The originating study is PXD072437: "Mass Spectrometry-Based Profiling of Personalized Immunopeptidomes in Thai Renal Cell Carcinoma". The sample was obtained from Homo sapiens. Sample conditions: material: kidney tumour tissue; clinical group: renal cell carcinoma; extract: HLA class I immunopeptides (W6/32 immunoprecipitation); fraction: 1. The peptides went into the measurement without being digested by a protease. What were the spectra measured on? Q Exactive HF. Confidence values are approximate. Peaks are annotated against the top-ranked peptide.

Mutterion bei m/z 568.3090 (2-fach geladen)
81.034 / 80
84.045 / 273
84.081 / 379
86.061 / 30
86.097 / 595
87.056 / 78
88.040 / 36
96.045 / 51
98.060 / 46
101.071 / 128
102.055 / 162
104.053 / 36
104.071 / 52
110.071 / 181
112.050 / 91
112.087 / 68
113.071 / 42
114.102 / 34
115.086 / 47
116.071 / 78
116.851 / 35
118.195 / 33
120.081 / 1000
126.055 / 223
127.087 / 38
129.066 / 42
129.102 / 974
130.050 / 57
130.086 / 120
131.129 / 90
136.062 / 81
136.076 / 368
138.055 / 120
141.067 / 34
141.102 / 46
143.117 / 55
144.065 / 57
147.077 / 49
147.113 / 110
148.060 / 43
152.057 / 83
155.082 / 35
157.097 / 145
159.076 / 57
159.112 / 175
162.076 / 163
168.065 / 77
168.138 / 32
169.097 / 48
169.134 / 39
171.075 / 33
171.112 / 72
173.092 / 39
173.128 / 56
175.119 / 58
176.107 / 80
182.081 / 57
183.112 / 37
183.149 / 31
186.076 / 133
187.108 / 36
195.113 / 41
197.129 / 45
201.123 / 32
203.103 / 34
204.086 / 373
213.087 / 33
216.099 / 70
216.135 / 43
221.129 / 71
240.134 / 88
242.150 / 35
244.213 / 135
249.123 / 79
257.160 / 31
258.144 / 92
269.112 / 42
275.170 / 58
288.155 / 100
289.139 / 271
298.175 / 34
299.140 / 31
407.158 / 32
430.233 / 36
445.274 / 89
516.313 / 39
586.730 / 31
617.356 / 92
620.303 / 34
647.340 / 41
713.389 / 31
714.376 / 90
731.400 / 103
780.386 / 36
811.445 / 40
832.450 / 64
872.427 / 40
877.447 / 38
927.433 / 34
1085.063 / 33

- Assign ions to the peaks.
  y(1) 147.113, y(2) 275.170, y(4) 445.274, y(5) 516.313, y(6) 617.356, y(7) 731.400, y(8) 832.450, b(2) 157.097, b(6) 620.303, y(1)-NH3 130.086, y(2)-H2O 257.160, y(2)-NH3 258.144, y(7)-H2O 713.389, y(7)-NH3 714.376, a(2) 129.102, AGL internal 242.150, imm. Q-NH3 84.045, imm. K-NH3 84.081, imm. L/I 86.097, imm. N 87.056, imm. Q 101.071, imm. F 120.081

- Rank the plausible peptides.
  GVFTNTAGLQK - 99%

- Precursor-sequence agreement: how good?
  Theoretical m/z 568.3089; mass error +0.1 ppm.

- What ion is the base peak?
  The identity of the m/z 120.081 peak is imm. F: the immonium ion of phenylalanine.

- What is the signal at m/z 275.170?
  Peak at m/z 275.170, assigned y(2): the last 2 residues (QK), charge 1+.

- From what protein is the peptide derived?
  Regulator of telomere elongation helicase 1 (RTEL1, Q9NZ71), residues 381 to 391.